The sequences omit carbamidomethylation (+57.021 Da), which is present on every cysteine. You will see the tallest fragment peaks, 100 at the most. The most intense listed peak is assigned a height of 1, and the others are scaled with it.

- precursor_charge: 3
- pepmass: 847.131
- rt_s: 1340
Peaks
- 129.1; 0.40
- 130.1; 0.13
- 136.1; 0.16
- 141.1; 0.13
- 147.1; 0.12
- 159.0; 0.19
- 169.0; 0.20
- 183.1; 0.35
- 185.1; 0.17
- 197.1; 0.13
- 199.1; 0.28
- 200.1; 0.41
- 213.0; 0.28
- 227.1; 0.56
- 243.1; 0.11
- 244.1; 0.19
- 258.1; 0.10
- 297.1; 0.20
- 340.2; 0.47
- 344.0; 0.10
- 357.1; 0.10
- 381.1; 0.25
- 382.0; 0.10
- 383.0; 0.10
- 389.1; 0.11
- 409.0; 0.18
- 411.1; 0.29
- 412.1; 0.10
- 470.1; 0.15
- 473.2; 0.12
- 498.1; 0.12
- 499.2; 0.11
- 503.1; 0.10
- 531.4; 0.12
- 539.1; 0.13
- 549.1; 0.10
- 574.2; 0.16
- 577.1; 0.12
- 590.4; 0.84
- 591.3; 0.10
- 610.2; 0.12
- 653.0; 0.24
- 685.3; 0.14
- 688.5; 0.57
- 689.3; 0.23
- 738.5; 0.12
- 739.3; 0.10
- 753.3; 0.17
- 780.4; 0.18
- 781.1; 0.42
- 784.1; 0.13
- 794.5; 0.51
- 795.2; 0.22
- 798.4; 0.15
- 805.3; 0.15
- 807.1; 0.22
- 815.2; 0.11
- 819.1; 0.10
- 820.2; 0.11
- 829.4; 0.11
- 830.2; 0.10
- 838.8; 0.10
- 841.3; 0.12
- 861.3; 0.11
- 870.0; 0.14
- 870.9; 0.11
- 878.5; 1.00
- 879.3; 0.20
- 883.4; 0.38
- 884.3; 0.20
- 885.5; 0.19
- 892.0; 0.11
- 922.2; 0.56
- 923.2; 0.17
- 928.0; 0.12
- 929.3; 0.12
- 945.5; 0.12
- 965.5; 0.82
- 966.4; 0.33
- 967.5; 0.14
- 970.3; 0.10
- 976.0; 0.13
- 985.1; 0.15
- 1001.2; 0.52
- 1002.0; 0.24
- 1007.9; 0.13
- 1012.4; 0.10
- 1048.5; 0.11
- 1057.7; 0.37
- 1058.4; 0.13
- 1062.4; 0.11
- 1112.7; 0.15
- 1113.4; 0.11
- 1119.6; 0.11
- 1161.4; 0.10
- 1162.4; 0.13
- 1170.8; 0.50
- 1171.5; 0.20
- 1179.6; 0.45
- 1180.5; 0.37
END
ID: AQPELASSPAPDPVPAKPLVAQVEK [0.99]
Modifications: none | Calculated monoisotopic mass: 2538.3694 Da | Explained intensity: 44% | Cleavages seen: 14 of 24 | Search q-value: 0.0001 | Precursor neutral mass: 2538.371 Da
Peak labels: y1-H2O = 129.1 | y1 = 147.1 | b2 = 200.1 | b3 = 297.1 | y3-H2O = 357.1 | b4-NH3 = 409.0 | y4 = 503.1 | b5 = 539.1 | y5 = 574.2 | y11 2+ = 590.4 | b6 = 610.2 | y13 2+ = 688.5 | y23 3+ = 781.1 | y15 2+ = 794.5 | p-H2O 3+ = 841.3 | y17 2+ = 878.5 | y8 = 883.4 | y8 M+1 = 884.3 | y18 2+ = 922.2 | y19 2+ = 965.5 | y20 2+ = 1001.2 | y21 2+ = 1057.7 | y23 2+ = 1170.8 | y11 = 1179.6 | y11 M+1 = 1180.5

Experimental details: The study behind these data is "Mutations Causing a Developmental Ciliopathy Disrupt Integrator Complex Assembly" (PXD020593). Organisms in this study: Drosophila melanogaster and Homo sapiens. The sample: strain: S2. Protease: trypsin. Mass spectrometer used: Orbitrap Fusion. Fragment m/z values are accurate only to about 0.5.